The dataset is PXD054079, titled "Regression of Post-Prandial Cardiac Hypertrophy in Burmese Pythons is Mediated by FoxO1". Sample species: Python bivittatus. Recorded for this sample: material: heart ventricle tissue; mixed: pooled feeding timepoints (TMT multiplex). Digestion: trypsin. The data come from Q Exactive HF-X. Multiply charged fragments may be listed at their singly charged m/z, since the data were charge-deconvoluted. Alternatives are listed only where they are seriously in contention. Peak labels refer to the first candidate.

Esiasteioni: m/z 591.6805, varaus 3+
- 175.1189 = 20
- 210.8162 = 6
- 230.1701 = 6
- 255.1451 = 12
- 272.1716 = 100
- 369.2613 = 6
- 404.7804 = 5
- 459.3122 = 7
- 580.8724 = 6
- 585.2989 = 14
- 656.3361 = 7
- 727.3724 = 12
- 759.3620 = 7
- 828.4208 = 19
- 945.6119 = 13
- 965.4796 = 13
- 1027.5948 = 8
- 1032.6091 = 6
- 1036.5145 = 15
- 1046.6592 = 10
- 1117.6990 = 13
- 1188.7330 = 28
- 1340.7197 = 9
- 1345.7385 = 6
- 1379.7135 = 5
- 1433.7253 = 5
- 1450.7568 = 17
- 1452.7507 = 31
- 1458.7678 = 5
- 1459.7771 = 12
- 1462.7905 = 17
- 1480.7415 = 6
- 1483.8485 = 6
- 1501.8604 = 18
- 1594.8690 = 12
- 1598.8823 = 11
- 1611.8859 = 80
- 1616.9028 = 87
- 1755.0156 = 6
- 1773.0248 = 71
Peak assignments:
y1+: 175.1189
y2+: 272.1716
y5+: 585.2989
y6+: 656.3361
y7+: 727.3724
y8+: 828.4208
y9+: 965.4796
y10+: 1036.5145
b1++: 369.2613
b2++: 404.7804
b3+: 945.6119
b4+: 1046.6592
b5+: 1117.6990
b6+: 1188.7330
b9+: 1501.8604
y2-NH3+: 255.1451
b9-H2O+: 1483.8485
precursor+: 1773.0248
Leading candidate: (tmtpro)-K(tmtpro)AHTAAPSEPR
Conf.: 0.99
Calculated mass: 1772.0190 Da
Explained intensity: 52%
Backbone bonds with an ion: 8 of 10
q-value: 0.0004
Species: Python bivittatus